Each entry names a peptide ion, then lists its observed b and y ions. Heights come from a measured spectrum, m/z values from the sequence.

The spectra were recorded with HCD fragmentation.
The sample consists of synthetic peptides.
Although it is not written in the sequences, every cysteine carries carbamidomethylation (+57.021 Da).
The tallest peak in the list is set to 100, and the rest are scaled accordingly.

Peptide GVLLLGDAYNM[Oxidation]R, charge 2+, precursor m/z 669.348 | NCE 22
157.097, 4 b2 | 175.119, 1 y1 | 270.181, 47 b3 | 322.154, 2 y2 | 383.265, 51 b4 | 436.197, 10 y3 |
478.219, 5 y8^2+ | 496.349, 37 b5 | 534.761, 16 y9^2+ | 553.371, 7 b6 | 591.303, 16 y10^2+ | 599.261, 13 y4 |
640.837, 1 y11^2+ | 668.398, 3 b7 | 670.298, 11 y5 | 739.435, 4 b8 | 785.325, 15 y6 | 842.346, 100 y7 |
902.498, 3 b9 | 955.430, 44 y8 | 1016.541, 1 b10 | 1068.514, 10 y9 | 1163.577, 1 b11 | 1181.598, 2 y10

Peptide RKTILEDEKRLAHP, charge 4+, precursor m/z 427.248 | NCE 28
116.071, 41 y1 | 143.105, 1 b2^2+ | 193.629, 1 b3^2+ | 250.171, 5 b4^2+ | 253.130, 1 y2 | 285.203, 6 b2 |
306.713, 2 b5^2+ | 322.510, 1 y8^3+ | 361.227, 13 y6^2+ | 371.235, 2 b6^2+ | 386.251, 4 b3 | 403.219, 6 y10^3+ |
428.748, 3 b7^2+ | 483.262, 9 y8^2+ | 485.288, 1 b12^3+ | 493.269, 3 b8^2+ | 499.335, 9 b4 | 530.974, 100 b13^3+ |
547.783, 29 y9^2+ | 604.325, 23 y10^2+ | 612.419, 1 b5 | 660.867, 1 y11^2+ | 727.428, 2 b12^2+ | 741.462, 1 b6 |
856.489, 2 b7 | 985.531, 1 b8

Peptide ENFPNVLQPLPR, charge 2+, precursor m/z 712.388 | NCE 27
175.119, 1 y1 | 244.093, 53 b2 | 272.172, 18 y2 | 385.256, 2 y3 | 391.161, 18 b3 | 468.785, 1 y8^2+ |
482.309, 62 y4 | 488.214, 1 b4 | 517.311, 88 y9^2+ | 590.846, 49 y10^2+ | 602.257, 1 b5 | 610.367, 34 y5 |
647.867, 1 y11^2+ | 701.325, 5 b6 | 723.451, 48 y6 | 814.409, 4 b7 | 822.520, 10 y7 | 936.562, 13 y8 |
942.468, 4 b8 | 1033.615, 100 y9 | 1152.605, 1 b10 | 1180.684, 7 y10 | 1249.658, 1 b11

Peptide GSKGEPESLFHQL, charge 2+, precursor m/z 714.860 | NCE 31
132.102, 1 y1 | 145.061, 1 b2 | 260.160, 17 y2 | 273.156, 9 b3 | 330.177, 15 b4 | 397.219, 44 y3 |
459.220, 76 b5 | 485.753, 1 y8^2+ | 544.288, 15 y4 | 556.273, 4 b6 | 585.283, 17 b11^2+ | 642.833, 21 y11^2+ |
649.312, 35 b12^2+ | 657.372, 6 y5 | 685.315, 7 b7 | 686.349, 5 y12^2+ | 744.404, 11 y6 | 772.347, 1 b8 |
873.446, 4 y7 | 885.431, 8 b9 | 970.499, 100 y8 | 1032.500, 15 b10 | 1099.542, 5 y9 | 1156.563, 31 y10 |
1169.559, 21 b11 | 1284.658, 1 y11

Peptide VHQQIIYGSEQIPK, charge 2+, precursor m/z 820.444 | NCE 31
147.113, 8 y1 | 237.135, 78 b2 | 244.166, 100 y2 | 357.250, 8 y3 | 365.193, 42 b3 | 493.252, 30 b4 |
606.336, 34 b5 | 719.420, 22 b6 | 758.404, 15 y7 | 770.910, 15 y13^2+ | 882.483, 9 b7 | 921.468, 27 y8 |
1034.552, 19 y9 | 1147.636, 11 y10 | 1155.579, 5 b10 | 1275.694, 11 y11 | 1283.638, 10 b11 | 1396.722, 9 b12 |
1403.753, 16 y12

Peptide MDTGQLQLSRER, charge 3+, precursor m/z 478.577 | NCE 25
175.119, 1 y1 | 247.075, 14 b2 | 274.151, 1 y4^2+ | 304.162, 1 y2 | 330.693, 1 y5^2+ | 348.122, 2 b3 |
394.722, 2 y6^2+ | 405.144, 1 b4 | 451.264, 5 y7^2+ | 460.263, 1 y3 | 515.294, 5 y8^2+ | 533.202, 1 b5 |
543.804, 23 y9^2+ | 547.295, 1 y4 | 594.328, 87 y10^2+ | 651.842, 100 y11^2+ | 660.379, 1 y5 | 788.437, 1 y6

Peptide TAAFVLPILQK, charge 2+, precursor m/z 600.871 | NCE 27
147.113, 4 y1 | 173.092, 69 b2 | 244.129, 72 b3 | 275.171, 6 y2 | 299.700, 2 y5^2+ | 356.242, 2 y6^2+ |
388.255, 11 y3 | 391.198, 29 b4 | 405.776, 2 y7^2+ | 479.310, 4 y8^2+ | 490.266, 18 b5 | 501.340, 2 y4 |
514.829, 2 y9^2+ | 550.347, 1 y10^2+ | 598.392, 100 y5 | 603.350, 6 b6 | 700.403, 1 b7 | 711.476, 93 y6 |
810.545, 87 y7 | 813.487, 1 b8 | 926.571, 1 b9 | 957.613, 55 y8 | 1028.650, 52 y9 | 1054.630, 1 b10 |
1099.687, 1 y10

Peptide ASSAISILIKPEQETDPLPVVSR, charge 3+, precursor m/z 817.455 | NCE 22
159.076, 4 b2 | 175.119, 3 y1 | 246.108, 4 b3 | 262.151, 4 y2 | 279.174, 4 y5^2+ | 317.146, 36 b4 |
361.219, 4 y3 | 384.242, 22 y7^2+ | 430.230, 35 b5 | 441.756, 4 y8^2+ | 492.280, 2 y9^2+ | 517.262, 12 b6 |
556.801, 1 y10^2+ | 557.341, 31 y5 | 620.830, 2 y11^2+ | 630.346, 14 b7 | 669.885, 1 b13^2+ | 670.425, 3 y6 |
733.878, 30 y13^2+ | 743.430, 19 b8 | 767.477, 69 y7 | 784.930, 2 b15^2+ | 797.925, 56 y14^2+ | 842.444, 14 b16^2+ |
854.467, 64 y15^2+ | 856.514, 14 b9 | 882.504, 17 y8 | 890.970, 3 b17^2+ | 911.009, 73 y16^2+ | 947.512, 2 b18^2+ |
967.552, 28 y17^2+ | 983.552, 11 y9 | 1011.068, 100 y18^2+ | 1067.609, 23 y19^2+ | 1103.128, 2 y20^2+ | 1112.595, 6 y10 |
1146.644, 3 y21^2+ | 1210.704, 2 b12 | 1466.749, 6 y13 | 1683.880, 3 b16

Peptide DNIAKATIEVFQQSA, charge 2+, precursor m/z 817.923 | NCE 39
177.087, 28 y2 | 230.077, 100 b2 | 305.146, 13 y3 | 343.161, 66 b3 | 414.198, 31 b4 | 542.293, 9 b5 |
613.330, 22 b6 | 679.341, 3 y6 | 714.378, 17 b7 | 827.462, 9 b8 | 956.505, 18 b9 | 1055.573, 10 b10

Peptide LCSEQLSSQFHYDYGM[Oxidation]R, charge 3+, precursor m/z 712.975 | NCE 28
175.119, 13 y1 | 274.122, 37 b2 | 322.154, 4 y2 | 361.154, 4 b3 | 479.198, 4 y7^2+ | 542.239, 11 y4 |
657.266, 5 y5 | 660.277, 14 y10^2+ | 703.793, 42 y11^2+ | 760.335, 22 y12^2+ | 820.329, 12 y6 | 824.365, 14 y13^2+ |
888.886, 10 y14^2+ | 932.402, 100 y15^2+ | 957.388, 5 y7 | 1012.417, 17 y16^2+ | 1406.579, 4 y11

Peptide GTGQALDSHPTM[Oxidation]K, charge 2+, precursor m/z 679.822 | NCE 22
147.113, 5 y1 | 159.076, 6 b2 | 294.148, 4 y2 | 344.156, 17 b4 | 415.194, 21 b5 | 492.249, 100 y4 |
508.247, 4 y9^2+ | 528.278, 18 b6 | 572.277, 6 y10^2+ | 600.788, 65 y11^2+ | 629.308, 15 y5 | 643.305, 33 b7 |
651.311, 3 y12^2+ | 716.340, 52 y6 | 730.337, 5 b8 | 831.367, 62 y7 | 867.396, 83 b9 | 944.451, 54 y8 |
1015.488, 42 y9 | 1200.568, 4 y11 | 1212.531, 6 b12

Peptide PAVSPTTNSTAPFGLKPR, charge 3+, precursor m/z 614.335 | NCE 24
169.097, 84 b2 | 175.119, 19 y1 | 268.166, 46 b3 | 272.172, 10 y2 | 355.198, 29 b4 | 407.750, 67 y7^2+ |
443.269, 21 y8^2+ | 644.854, 12 y12^2+ | 695.378, 15 y13^2+ | 743.904, 100 y14^2+ | 787.420, 89 y15^2+ | 814.493, 69 y7 |
836.954, 80 y16^2+ | 872.473, 38 y17^2+ | 1027.505, 18 b11

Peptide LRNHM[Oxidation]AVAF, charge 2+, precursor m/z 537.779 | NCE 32
166.086, 12 y1 | 237.123, 11 y2 | 261.151, 3 b4^2+ | 270.192, 1 b2 | 334.668, 45 b5^2+ | 336.192, 1 y3 |
370.187, 100 b6^2+ | 384.235, 1 b3 | 419.721, 46 b7^2+ | 455.240, 21 b8^2+ | 521.294, 11 b4 | 668.330, 4 b5 |
739.367, 8 b6 | 838.435, 7 b7 | 909.472, 3 b8

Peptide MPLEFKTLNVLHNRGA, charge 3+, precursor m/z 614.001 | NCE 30
229.101, 12 b2 | 277.643, 25 y5^2+ | 334.185, 10 y6^2+ | 342.185, 27 b3 | 383.720, 5 y7^2+ | 417.220, 22 y4 |
440.741, 8 y8^2+ | 471.227, 11 b4 | 547.807, 12 y10^2+ | 554.279, 77 y5 | 611.854, 26 y11^2+ | 643.862, 6 b11^2+ |
667.363, 53 y6 | 685.389, 43 y12^2+ | 712.392, 5 b12^2+ | 746.391, 6 b6 | 749.910, 62 y13^2+ | 766.432, 11 y7 |
806.452, 68 y14^2+ | 854.978, 100 y15^2+ | 880.475, 20 y8 | 993.559, 8 y9 | 1094.607, 12 y10 | 1173.634, 6 b10